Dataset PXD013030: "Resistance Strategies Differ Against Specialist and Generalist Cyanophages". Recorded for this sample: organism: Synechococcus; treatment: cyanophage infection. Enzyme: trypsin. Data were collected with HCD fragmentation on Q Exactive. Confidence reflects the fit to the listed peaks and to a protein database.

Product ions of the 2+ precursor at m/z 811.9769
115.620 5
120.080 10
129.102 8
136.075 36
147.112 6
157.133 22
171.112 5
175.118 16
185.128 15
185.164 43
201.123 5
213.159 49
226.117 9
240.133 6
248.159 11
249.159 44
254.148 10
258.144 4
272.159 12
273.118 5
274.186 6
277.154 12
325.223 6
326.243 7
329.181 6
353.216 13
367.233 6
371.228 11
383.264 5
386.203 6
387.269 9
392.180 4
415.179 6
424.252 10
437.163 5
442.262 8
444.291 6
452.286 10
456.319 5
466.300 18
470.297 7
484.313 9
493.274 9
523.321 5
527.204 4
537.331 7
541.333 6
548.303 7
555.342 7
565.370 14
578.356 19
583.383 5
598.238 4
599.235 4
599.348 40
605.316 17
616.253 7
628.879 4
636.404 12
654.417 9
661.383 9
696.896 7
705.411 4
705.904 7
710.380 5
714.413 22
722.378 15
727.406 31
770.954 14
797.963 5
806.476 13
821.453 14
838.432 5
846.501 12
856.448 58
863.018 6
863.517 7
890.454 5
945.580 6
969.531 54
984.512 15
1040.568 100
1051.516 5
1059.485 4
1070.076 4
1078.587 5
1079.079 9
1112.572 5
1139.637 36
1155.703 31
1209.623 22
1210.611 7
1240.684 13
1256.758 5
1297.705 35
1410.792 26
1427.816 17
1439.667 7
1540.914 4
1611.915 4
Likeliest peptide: VILGTVAIEQPDLVR, 0.99
Molecular formula: C73H127N19O22 | Precursor mass error: -0.7 ppm | Intensity explained: 52% | Bonds covered: 12 of 14 | Observed mass: 1621.939 Da | Residues whose order the peaks leave open: V1-I2, P11-D12
Identified fragments: 1040.568 -> y9, 856.448 -> y7, 969.531 -> y8, 213.159 -> b2, 185.164 -> a2, 599.348 -> y5, 1139.637 -> y10, 1297.705 -> y12, 727.406 -> y6, 1410.792 -> y13, 466.300 -> b5-H2O, 175.118 -> y1, 565.370 -> b6-H2O, 1240.684 -> y11, 272.159 -> internal LGT, 636.404 -> b7-H2O, 371.228 -> internal LGTV, 254.148 -> internal LGT-H2O, 226.117 -> internal QP, 387.269 -> y3, 484.313 -> b5, 654.417 -> b7, 705.904 -> y13++, 326.243 -> b3, 696.896 -> y13-H2O++, 329.181 -> internal GTVA, 240.133 -> internal GTV-H2O, 274.186 -> y2, 383.264 -> b4, 171.112 -> internal LG, 456.319 -> a5, 583.383 -> b6, 201.123 -> internal TV, 710.380 -> y6-NH3, 838.432 -> y7-H2O, 258.144 -> internal GTV
Likely co-fragmented peptide: AIDDPQYVYDAVVR (2+), giving 185.128 -> b2, 415.179 -> b4, 444.291 -> y4, 722.378 -> y6, 821.453 -> y7, 984.512 -> y8, 1112.572 -> y9, 1209.623 -> y10, 1439.667 -> y12